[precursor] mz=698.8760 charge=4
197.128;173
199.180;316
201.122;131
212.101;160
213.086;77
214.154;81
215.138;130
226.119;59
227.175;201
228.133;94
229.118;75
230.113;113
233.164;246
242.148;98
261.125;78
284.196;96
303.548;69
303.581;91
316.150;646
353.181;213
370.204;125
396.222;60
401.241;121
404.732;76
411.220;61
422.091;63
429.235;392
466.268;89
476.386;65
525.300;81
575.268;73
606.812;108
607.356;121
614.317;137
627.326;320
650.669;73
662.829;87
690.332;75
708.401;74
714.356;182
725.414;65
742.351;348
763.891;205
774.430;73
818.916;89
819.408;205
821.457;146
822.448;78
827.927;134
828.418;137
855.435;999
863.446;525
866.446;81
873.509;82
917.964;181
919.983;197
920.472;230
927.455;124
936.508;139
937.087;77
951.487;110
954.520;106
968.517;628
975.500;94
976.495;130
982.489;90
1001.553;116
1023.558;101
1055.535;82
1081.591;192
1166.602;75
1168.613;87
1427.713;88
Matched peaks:
214.154  a2+
242.148  b2+
316.150  internal SDL
353.181  b3-NH3+
370.204  b3+
466.268  b4-NH3+
606.812  y10++
708.401  b6-NH3+
714.356  y12++
725.414  b6+
763.891  y13++
774.430  y6+
818.916  y14-H2O++
819.408  y14-NH3++
827.927  y14++
863.446  y15++
919.983  y16++
936.508  b8-H2O+
954.520  b8+
975.500  y17-NH3++
976.495  y8+
1427.713  y12+
Peptide: QLQLLETQLAQVSQHVSDLEEQKK
Confidence: 0.90
Chemical formula: C120H202N34O42
Precursor mass error: +1.2 ppm
Share of listed intensity explained: 32%
Protein match: FYVE and coiled-coil domain autophagy adaptor 1 (FYCO1, A0AAA9SH98)
Taxon: Bos taurus
Neutral mass: 2791.475 Da

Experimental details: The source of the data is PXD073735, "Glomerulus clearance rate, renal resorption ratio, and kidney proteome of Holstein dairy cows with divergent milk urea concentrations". The sample analysed here came from Bos taurus. The protein sample was treated with trypsin for digestion. The experiment used Q Exactive HF as its mass spectrometer.